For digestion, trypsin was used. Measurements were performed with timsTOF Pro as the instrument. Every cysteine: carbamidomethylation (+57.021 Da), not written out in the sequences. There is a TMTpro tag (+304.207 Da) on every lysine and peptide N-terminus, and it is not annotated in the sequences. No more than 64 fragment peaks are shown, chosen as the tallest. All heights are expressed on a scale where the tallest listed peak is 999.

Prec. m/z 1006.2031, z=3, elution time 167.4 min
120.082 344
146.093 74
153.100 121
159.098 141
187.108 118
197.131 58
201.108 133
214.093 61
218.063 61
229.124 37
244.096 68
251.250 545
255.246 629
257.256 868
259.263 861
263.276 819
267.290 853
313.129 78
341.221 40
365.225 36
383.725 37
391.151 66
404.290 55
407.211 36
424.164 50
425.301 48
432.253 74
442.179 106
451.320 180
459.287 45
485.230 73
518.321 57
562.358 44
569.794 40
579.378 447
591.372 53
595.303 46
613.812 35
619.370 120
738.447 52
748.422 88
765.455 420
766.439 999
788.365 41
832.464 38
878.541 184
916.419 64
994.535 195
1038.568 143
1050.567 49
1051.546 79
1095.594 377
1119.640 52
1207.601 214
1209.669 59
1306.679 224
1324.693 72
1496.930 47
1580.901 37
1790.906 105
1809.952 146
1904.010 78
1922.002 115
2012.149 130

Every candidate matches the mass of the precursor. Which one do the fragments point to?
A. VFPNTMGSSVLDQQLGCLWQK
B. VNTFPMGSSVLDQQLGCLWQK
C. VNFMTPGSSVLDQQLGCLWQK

Choice B (VNTFPMGSSVLDQQLGCLWQK). b and y ions matched: 11 for A, 14 for B and 12 for C.

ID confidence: high
Peak identities: 120.082 F immonium | 404.290 b1 | 451.320 y1 | 518.321 b2 | 562.358 y2-NH3 | 579.378 y2 | 591.372 a3 | 619.370 b3 | 738.447 a4 | 748.422 b4-H2O | 765.455 y3 | 766.439 b4 | 878.541 y4 | 994.535 b6 | 1038.568 y5 | 1051.546 b7 | 1095.594 y6 | 1207.601 b9-H2O | 1306.679 b10-H2O | 1324.693 b10 | 1790.906 b14-H2O | 1904.010 b15-H2O | 1922.002 b15